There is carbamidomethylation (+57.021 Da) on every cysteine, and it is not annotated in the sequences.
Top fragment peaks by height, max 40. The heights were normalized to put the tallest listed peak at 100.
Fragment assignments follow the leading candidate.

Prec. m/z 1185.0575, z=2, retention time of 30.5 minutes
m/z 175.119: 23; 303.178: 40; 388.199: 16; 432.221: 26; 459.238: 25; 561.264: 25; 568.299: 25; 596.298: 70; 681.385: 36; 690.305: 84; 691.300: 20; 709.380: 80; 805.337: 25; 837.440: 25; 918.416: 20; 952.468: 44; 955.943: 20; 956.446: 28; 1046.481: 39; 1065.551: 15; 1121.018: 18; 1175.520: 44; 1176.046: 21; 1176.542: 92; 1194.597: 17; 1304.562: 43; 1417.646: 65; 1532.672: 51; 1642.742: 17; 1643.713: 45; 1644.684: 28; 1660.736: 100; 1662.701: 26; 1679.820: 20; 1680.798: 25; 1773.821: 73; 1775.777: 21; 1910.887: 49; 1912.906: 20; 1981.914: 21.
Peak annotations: y1 +R 175.119 | y3 +GA 303.178 | y4 +E 432.221 | y5 +E 561.264 | y6 +E 690.305 | y7 +D 805.337 | y8 +L 918.416 | y9 +Q 1046.481 | y10 +E 1175.520 | y11 +E 1304.562 | y12 +L 1417.646 | y13 +D 1532.672 | y14 +Q 1660.736 | y15 +I 1773.821 | y16 +H 1910.887 | y16^2+ 955.943 | y17 +A 1981.914 | y19^2+ +MQ 1121.018 | b3 +KMQ 388.199 | b4 +A 459.238 | b5 +H 596.298 | b6 +I 709.380 | b7 +Q 837.440 | b8 +D 952.468 | b9 +L 1065.551 | b10 +E 1194.597 | b14 1679.820 | y14-NH3 1643.713 | a6 681.385 | precursor-H2O^2+ 1176.046 | precursor-NH3^2+ 1176.542 | y16^2+ M+1 956.446
Putative peptide: KMQAHIQDLEEQLDEEEGAR 99%
Chemical formula: C97H157N29O38S
Theoretical neutral mass: 2368.0965 Da
Precursor mass error: +1.7 ppm
Intensity explained: 88%
Source protein: Myosin-10 (MYH10, P35580)
Location: 947-966
Stretches of unproven order: M2-Q3, G18-A19

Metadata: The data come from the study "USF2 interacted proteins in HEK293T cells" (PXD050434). The biological material was derived from Homo sapiens. GFP-USF2 overexpressed in HEK293T; GFP-Trap magnetic bead pull-down; eluates purified and analysed by LC-MS/MS on an Orbitrap Exploris 240. Sample details: strain: HEK293T; material: cells; genotype: overexpression of GFP-USF2; treatment: GFP-Trap pull-down (bait GFP-USF2); extract: GFP-Trap eluate. Enzymatic digestion was performed using trypsin. Note that the data were acquired on Orbitrap Exploris 240 with HCD fragmentation.